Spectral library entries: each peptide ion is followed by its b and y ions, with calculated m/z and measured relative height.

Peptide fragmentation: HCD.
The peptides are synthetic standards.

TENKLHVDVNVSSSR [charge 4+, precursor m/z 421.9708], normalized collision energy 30
175.095(2) = y3^2
175.119(17) = y1
218.611(5) = y4^2
231.098(21) = b2
262.151(15) = y2
313.163(3) = b8^3
345.140(2) = b3
349.183(80) = y3
362.193(5) = b6^2
411.727(3) = b7^2
436.215(100) = y4
446.233(1) = b12^3
469.241(67) = b8^2
473.235(1) = b4
518.775(29) = b9^2
535.283(7) = y5
575.796(41) = b10^2
586.320(2) = b5
625.330(4) = b11^2
723.378(6) = b6
822.447(5) = b7
937.474(5) = b8
1036.542(3) = b9
1150.585(2) = b10

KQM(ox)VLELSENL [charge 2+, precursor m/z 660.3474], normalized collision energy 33
132.102(33) = y1
246.145(86) = y2
257.161(8) = b2
308.678(8) = b5^2
373.199(15) = b6^2
404.196(15) = b3
429.741(6) = b7^2
462.219(6) = y4
473.257(12) = b8^2
503.265(41) = b4
537.779(2) = b9^2
575.304(2) = y5
594.800(3) = b10^2
616.349(62) = b5
704.346(3) = y6
745.391(100) = b6
858.475(61) = b7
945.507(23) = b8
1074.550(24) = b9
1188.593(6) = b10

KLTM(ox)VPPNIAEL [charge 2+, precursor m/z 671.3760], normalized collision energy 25
132.102(13) = y1
242.186(4) = b2
261.145(29) = y2
332.182(15) = y3
343.234(2) = b3
445.266(6) = y4
449.247(23) = b8^2
490.269(4) = b4
505.789(90) = b9^2
541.307(84) = b10^2
589.338(100) = b5
605.829(64) = b11^2
656.361(5) = y6
686.391(9) = b6
753.414(81) = y7
852.483(3) = y8
897.486(59) = b8
999.518(3) = y9
1010.570(40) = b9
1081.607(51) = b10
1100.566(5) = y10
1210.650(10) = b11

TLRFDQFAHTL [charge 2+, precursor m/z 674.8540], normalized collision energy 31
215.139(7) = b2
233.150(15) = y2
370.208(25) = y3
371.240(4) = b3
381.201(3) = b6^2
441.246(7) = y4
454.735(7) = b7^2
490.253(6) = b8^2
558.783(73) = b9^2
567.788(6) = y9^2
588.314(1) = y5
609.307(66) = b10^2
633.336(23) = b5
716.373(4) = y6
761.394(11) = b6
908.462(18) = b7
978.468(1) = y8
979.500(100) = b8
1116.558(10) = b9
1134.569(1) = y9

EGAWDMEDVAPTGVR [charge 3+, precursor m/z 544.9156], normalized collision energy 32
175.119(9) = y1
187.071(5) = b2
258.108(4) = b3
265.158(8) = y5^2
300.677(3) = y6^2
331.209(8) = y3
432.257(8) = y4
444.188(7) = b4
529.309(100) = y5
559.215(15) = b5
600.346(46) = y6
690.255(15) = b6
699.415(7) = y7
814.442(9) = y8
819.298(7) = b7
934.325(47) = b8
943.484(3) = y9
1033.393(5) = b9

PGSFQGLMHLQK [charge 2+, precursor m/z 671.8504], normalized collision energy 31
147.113(37) = y1
155.081(47) = b2
242.114(59) = b3
275.171(31) = y2
388.255(37) = y3
389.182(18) = b4
478.226(51) = b9^2
517.241(22) = b5
525.314(39) = y4
534.768(20) = b10^2
594.813(12) = y10^2
598.798(39) = b11^2
623.324(18) = y11^2
656.355(41) = y5
687.346(12) = b7
769.439(12) = y6
818.387(18) = b8
826.460(100) = y7
954.519(22) = y8
955.445(51) = b9
1068.530(29) = b10
1101.587(29) = y9
1188.619(16) = y10
1196.588(4) = b11
1245.641(39) = y11

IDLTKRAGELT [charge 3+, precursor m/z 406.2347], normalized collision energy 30
120.066(100) = y1
229.118(43) = b2
233.150(7) = y2
428.256(3) = b8^2
438.251(8) = y8^2
492.777(41) = b9^2
494.793(9) = y9^2
549.319(7) = b10^2
552.306(32) = y10^2
646.352(4) = y6
774.447(8) = y7
875.495(10) = y8
984.547(41) = b9

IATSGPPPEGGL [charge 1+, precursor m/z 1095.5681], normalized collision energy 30
472.240(10) = y5
527.282(2) = b6
569.293(63) = y6
624.335(3) = b7
666.346(100) = y7
723.367(28) = y8
810.399(6) = y9
850.430(3) = b9
911.447(3) = y10
964.473(3) = b11